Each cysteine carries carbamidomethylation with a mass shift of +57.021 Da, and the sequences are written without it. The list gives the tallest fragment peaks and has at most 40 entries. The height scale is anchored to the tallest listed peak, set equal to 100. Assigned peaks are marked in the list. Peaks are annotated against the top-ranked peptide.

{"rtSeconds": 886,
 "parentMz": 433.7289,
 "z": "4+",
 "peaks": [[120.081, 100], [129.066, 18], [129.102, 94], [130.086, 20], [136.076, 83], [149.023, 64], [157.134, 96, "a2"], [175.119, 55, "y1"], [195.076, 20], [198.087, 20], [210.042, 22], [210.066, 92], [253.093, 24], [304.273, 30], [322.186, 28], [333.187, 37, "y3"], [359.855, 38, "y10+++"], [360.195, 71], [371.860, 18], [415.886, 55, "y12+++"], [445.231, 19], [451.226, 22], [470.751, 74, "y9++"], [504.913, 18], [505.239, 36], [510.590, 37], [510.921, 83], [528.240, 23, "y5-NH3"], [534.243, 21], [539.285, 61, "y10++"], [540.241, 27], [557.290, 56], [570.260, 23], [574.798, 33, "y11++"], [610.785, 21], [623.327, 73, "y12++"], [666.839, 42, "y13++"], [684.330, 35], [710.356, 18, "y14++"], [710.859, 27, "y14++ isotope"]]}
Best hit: ALQSSPAHAAPRPDASR (confident)
PTMs: none | Formula: C72H118N26O24 | Calculated monoisotopic mass: 1730.8812 Da | Precursor error: +3.0 ppm | Precursor neutral mass: 1730.886 Da | Order not shown by the fragments: A1-Q3, A9-D14, A15-S16

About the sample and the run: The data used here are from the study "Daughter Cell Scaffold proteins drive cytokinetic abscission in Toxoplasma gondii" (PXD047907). Organism(s): Toxoplasma gondii GT1. The study characterises Daughter Cell Scaffold proteins (DCS1, DCS2, PP2A-B2/DCS3) needed for cytokinetic abscission in Toxoplasma gondii tachyzoites. HA-tagged auxin-degradable strains and the parental Tir1 strain were used in anti-HA co-immunoprecipitations, with input and bound fractions analysed by mass spectrometry to find interacting partners. Protease used: trypsin. Instrument | Q Exactive.